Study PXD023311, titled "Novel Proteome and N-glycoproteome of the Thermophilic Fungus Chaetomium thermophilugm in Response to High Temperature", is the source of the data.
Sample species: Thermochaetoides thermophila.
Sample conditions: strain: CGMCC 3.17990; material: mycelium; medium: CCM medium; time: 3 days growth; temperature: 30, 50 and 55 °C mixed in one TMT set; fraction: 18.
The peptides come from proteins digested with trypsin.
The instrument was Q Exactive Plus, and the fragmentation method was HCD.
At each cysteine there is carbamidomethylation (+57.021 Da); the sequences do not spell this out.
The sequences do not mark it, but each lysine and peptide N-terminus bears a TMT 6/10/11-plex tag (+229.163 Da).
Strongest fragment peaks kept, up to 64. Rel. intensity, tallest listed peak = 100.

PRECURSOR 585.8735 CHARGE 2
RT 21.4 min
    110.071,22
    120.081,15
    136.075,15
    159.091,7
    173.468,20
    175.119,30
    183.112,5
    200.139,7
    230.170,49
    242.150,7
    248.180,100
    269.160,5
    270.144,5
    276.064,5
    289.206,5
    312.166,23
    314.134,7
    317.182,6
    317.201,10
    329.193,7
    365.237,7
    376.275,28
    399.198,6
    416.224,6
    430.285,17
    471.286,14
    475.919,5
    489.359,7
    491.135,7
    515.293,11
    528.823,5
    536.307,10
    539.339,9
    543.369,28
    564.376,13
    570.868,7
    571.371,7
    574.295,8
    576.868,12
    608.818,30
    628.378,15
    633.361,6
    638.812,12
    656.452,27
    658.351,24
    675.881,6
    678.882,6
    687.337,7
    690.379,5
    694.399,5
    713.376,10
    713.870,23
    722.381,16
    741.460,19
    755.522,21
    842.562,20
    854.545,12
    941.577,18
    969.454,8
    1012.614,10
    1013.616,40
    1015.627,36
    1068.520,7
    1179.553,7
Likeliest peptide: SLIIVSPGR
Estimated probability: 99%
PTMs: only the fixed ones | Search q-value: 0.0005 | Taxon: Chaetomium thermophilum | Residues the ladder does not order: P7-G8
Marked peaks:
175.119 y1
230.170 whole tag
289.206 a1
312.166 y3-NH3
317.201 b1
329.193 y3
399.198 y4-NH3
416.224 y4
430.285 b2
515.293 y5
543.369 b3
576.868 precursor-H2O++
628.378 y6
656.452 b4
741.460 y7
755.522 b5
854.545 y8